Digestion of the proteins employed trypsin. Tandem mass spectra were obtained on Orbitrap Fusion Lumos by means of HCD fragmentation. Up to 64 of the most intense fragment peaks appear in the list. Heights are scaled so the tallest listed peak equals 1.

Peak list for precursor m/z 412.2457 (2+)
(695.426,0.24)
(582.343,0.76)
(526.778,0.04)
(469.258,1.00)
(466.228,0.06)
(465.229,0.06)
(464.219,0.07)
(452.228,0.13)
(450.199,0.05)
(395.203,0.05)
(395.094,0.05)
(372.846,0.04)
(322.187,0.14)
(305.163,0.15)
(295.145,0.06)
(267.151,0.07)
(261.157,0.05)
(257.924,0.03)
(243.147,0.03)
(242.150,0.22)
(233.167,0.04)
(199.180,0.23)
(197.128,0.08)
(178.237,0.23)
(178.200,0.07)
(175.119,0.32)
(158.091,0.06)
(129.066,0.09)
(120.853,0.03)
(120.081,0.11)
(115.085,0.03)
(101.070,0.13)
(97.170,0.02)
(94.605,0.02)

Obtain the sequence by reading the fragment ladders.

Precursor at m/z 412.2457 and 2+, hence neutral mass 822.477 Da.

Start at 19.018 (water plus a proton) and follow the y series from the C-terminus:
y1 175.119: +156.101 = R
y2 322.187: +147.068 = F
y3 469.258: +147.071 = F
y4 582.343: +113.085 = L/I
y5 695.426: +113.083 = L/I
From the end of the y ladder to the whole peptide (MH+): 128.06 = a gap that fits Q, or A + G (order open)

b ladder from the N-terminus, baseline proton = 1.007:
b? 129.066: +128.059 = a gap that fits Q, or A + G (order open)
b? 242.150: +113.084 = L/I

Together the steps give {128.059}LLFFR, with each open stretch written as its mass. Read L as L or I.

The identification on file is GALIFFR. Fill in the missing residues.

- GA: calculated 128.059, observed 128.059
Its calculated mass is 822.475 Da, and the precursor gives 822.477.

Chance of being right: 99%
Peaks accounted for: [(101.07, "a2"), (120.08, "imm(F)"), (129.07, "b2"), (158.09, "y1-NH3"), (175.12, "y1"), (233.17, "internal IF-CO"), (242.15, "b3"), (261.16, "internal IF"), (267.15, "internal FF-CO"), (295.15, "internal FF"), (305.16, "y2-NH3"), (322.19, "y2"), (452.23, "y3-NH3"), (469.26, "y3"), (582.34, "y4"), (695.43, "y5")]